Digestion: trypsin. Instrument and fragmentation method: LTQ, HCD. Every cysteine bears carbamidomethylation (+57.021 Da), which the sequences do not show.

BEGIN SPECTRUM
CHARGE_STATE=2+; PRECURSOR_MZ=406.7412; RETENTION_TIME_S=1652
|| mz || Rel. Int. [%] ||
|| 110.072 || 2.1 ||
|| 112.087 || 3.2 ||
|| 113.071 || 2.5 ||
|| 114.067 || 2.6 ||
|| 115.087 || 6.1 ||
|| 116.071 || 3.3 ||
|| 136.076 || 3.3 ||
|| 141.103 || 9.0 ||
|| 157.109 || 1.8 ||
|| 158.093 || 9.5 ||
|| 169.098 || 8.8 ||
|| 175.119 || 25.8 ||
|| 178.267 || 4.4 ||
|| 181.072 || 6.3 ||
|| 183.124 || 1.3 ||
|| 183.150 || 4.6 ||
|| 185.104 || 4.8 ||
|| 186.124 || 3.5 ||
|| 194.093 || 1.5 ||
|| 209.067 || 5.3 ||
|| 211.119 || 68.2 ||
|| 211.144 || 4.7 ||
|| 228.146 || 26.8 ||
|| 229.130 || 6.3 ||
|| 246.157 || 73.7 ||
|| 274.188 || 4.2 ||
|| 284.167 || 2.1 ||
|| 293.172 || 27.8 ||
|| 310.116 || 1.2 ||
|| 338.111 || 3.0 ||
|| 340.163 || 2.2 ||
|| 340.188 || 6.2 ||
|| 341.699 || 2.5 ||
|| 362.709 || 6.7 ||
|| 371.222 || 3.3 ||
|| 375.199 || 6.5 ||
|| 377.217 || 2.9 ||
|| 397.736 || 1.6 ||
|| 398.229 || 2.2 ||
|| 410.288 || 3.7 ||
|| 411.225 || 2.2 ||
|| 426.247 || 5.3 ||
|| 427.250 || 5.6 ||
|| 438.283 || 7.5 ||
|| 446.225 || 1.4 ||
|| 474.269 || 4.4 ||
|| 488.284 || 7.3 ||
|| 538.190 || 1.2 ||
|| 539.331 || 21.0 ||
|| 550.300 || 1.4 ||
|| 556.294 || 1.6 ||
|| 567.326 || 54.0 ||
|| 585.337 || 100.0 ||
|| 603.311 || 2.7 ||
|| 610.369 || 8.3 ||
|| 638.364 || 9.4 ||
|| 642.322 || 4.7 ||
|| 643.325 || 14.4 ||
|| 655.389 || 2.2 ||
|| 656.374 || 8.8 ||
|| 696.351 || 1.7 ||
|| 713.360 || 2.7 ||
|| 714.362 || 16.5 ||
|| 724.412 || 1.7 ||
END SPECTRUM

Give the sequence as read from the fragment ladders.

The precursor, m/z 406.7412 with charge state 2+, has neutral mass 811.468 Da.

y series, C-terminal residue first, counted from water plus a proton (19.018):
y1 175.119: +156.101 = R
y2 246.157: +71.038 = A
y3 375.199: +129.042 = E
y4 488.284: +113.085 = L/I
y5 585.337: +97.053 = P
Last y ion to whole peptide (MH+): 227.14 = a gap, perhaps A + R, or L/I + N, or Q + V

b series, read from the N-terminus, beginning at a proton (1.007):
b2 228.146: +227.139 = a gap, perhaps A + R, or L/I + N, or Q + V
b4 438.283: +210.137 = a gap, perhaps L/I + P
b5 567.326: +129.043 = E
b6 638.364: +71.038 = A
Difference between MH+ less water and the last b ion: 156.10 = R

These singly charged ions give only part of the sequence: <227.139>PLEAR. Read L as L or I.

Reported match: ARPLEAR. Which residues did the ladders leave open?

227.139 = AR (calculated 227.138)
Peptide mass: 811.466 Da (calculated).

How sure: high, 99%
Interpreted peaks:
| m/z | ion |
|---|---|
| 112.087 | R-NH3 immonium |
| 157.109 | y1-H2O |
| 158.093 | y1-NH3 |
| 175.119 | y1 |
| 183.150 | int(PL-CO) |
| 211.119 | b2-NH3 |
| 211.144 | int(PL) |
| 228.146 | b2 |
| 229.130 | y2-NH3 |
| 246.157 | y2 |
| 284.167 | b5^2 |
| 293.172 | y5^2 |
| 340.188 | int(PLE) |
| 362.709 | y6-NH3^2 |
| 371.222 | y6^2 |
| 375.199 | y3 |
| 397.736 | prec-H2O^2 |
| 398.229 | prec-NH3^2 |
| 410.288 | a4 |
| 411.225 | int(PLEA) |
| 438.283 | b4 |
| 488.284 | y4 |
| 539.331 | a5 |
| 550.300 | b5-NH3 |
| 567.326 | b5 |
| 585.337 | y5 |
| 610.369 | a6 |
| 638.364 | b6 |
| 724.412 | y6-NH3 |